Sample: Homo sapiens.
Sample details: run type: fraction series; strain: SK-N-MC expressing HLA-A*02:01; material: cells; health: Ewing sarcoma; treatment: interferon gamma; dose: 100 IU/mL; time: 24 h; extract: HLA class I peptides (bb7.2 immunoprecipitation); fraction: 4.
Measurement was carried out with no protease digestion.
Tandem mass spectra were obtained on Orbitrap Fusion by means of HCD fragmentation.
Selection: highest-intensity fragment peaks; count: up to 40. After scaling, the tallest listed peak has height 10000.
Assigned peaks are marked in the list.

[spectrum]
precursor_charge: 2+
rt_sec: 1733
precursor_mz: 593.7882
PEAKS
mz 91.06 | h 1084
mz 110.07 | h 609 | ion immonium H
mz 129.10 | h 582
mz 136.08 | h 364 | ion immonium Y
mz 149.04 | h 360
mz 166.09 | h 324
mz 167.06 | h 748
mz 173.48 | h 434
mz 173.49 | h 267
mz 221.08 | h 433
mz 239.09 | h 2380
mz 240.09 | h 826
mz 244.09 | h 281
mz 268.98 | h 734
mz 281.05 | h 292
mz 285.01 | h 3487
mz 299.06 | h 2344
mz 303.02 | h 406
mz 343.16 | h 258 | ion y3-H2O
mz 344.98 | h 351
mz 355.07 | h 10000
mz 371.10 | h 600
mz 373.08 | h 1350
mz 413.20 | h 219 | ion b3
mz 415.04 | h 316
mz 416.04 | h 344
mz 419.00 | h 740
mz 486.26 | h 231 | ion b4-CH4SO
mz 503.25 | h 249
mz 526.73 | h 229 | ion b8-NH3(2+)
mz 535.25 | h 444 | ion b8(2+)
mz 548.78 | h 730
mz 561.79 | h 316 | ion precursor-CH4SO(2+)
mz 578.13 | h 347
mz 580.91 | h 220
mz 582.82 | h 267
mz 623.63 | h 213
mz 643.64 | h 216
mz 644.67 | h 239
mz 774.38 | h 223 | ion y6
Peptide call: KM[+15.9949]HHYINEV
ID confidence: strong
PTMs: oxidation on M2
Elemental formula: C52H79N15O15S
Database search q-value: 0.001
Source protein: Unconventional myosin-XVI (MYO16, Q9Y6X6)
Location: 801-809
Residues the ladder does not order: K1-H3, H4-E8